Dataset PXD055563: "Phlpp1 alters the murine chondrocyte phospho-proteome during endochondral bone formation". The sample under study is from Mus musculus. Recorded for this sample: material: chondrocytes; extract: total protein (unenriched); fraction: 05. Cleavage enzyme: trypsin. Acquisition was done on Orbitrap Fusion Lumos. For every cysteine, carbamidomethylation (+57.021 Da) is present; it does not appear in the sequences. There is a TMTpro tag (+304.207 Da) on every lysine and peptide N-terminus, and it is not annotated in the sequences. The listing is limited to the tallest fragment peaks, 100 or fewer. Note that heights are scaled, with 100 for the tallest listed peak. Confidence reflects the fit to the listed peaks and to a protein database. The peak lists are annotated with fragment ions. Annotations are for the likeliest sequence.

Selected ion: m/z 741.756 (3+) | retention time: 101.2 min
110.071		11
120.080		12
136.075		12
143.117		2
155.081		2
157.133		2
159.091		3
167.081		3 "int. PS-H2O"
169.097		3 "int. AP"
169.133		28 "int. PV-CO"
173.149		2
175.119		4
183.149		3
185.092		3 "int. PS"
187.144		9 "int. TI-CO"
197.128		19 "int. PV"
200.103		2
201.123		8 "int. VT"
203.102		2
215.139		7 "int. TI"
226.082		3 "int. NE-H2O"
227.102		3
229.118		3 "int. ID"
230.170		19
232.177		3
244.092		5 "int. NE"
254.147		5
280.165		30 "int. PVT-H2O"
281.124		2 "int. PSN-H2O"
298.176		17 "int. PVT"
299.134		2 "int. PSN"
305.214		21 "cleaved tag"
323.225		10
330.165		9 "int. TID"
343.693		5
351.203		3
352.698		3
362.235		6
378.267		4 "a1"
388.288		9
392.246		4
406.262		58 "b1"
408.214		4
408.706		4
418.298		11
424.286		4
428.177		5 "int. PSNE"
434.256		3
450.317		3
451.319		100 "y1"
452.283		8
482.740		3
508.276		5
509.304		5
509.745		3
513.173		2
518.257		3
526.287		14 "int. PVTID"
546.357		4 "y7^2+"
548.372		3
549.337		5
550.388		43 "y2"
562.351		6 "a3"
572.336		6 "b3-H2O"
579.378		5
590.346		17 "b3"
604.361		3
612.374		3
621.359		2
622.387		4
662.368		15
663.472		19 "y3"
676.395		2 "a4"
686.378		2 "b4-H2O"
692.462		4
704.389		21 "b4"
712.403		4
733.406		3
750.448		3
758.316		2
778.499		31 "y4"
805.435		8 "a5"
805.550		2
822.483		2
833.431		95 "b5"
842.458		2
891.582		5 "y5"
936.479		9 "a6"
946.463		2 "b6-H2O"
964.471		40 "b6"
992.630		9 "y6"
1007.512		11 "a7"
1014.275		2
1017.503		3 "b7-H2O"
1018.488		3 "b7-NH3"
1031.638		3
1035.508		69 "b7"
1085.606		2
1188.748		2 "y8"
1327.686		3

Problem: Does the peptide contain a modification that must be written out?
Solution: No, none.

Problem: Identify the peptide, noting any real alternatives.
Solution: TPSNEMAPVTIDLVK
Match probability: 0.99

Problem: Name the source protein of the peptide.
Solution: PAX3- and PAX7-binding protein 1 (Paxbp1, P58501), residues 380 to 394.